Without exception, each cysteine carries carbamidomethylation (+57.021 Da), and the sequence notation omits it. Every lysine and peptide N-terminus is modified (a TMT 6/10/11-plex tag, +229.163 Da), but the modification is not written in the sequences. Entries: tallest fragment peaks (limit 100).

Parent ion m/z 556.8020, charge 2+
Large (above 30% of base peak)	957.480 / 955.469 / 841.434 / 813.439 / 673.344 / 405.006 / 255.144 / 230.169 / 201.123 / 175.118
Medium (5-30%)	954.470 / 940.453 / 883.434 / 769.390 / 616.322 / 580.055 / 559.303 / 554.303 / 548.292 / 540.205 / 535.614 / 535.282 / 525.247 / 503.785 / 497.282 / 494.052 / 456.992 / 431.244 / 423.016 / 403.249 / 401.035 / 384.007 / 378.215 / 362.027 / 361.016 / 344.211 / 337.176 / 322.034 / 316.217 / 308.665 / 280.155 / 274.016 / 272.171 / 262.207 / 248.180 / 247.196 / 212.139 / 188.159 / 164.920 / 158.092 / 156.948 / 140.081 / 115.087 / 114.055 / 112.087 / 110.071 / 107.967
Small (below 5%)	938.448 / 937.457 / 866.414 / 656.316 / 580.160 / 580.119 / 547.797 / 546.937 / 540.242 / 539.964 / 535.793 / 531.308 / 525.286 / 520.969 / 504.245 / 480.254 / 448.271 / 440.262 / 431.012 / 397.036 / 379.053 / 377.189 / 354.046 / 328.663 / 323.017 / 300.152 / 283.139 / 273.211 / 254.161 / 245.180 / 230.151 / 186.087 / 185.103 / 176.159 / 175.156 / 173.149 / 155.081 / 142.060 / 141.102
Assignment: NSQGGPAPR
Confidence: high
Modifications: only the fixed ones
Molecular formula: C43[13C]4H78N15[15N]O15
Calculated mass: 1111.5937 Da
Precursor mass error: -3.8 ppm
Intensity explained: 45%
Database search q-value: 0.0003
Source protein: Trinucleotide repeat-containing gene 6B protein (Tnrc6b, Q8BKI2)
Position in protein: 947-955
Taxon: Mus musculus
Precursor neutral mass: 1111.589 Da
Order not fixed by the main ion series: P6-A7
Peak annotations: y2-NH3+ at 255.144; whole tag at 230.169; b5+ at 673.344; y1+ at 175.118; b7+ at 841.434; a7+ at 813.439; b1+ at 344.211; y2+ at 272.171; y8+ at 769.390; b4+ at 616.322; p-NH3++ at 548.292; y1-NH3+ at 158.092; y6+ at 554.303; a1+ at 316.217; a2+ at 403.249; b3+ at 559.303; b2+ at 431.244; R-NH3 immonium at 112.087; y5+ at 497.282; p-H2O++ at 547.797; b5-NH3+ at 656.316; a3+ at 531.308; y4+ at 440.262; y5-NH3+ at 480.254; internal GGPA at 283.139; y2-H2O+ at 254.161

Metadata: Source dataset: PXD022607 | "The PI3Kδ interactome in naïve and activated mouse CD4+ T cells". Species of origin: Mus musculus. Conditions of this sample: material: CD4+ T cell blasts; extract: streptavidin affinity purification; mixed: p110δ-AviTag vs control pull-down, unstimulated vs TCR-stimulated. Proteins were proteolysed with trypsin. Instrument: Q Exactive Plus (fragmentation by HCD).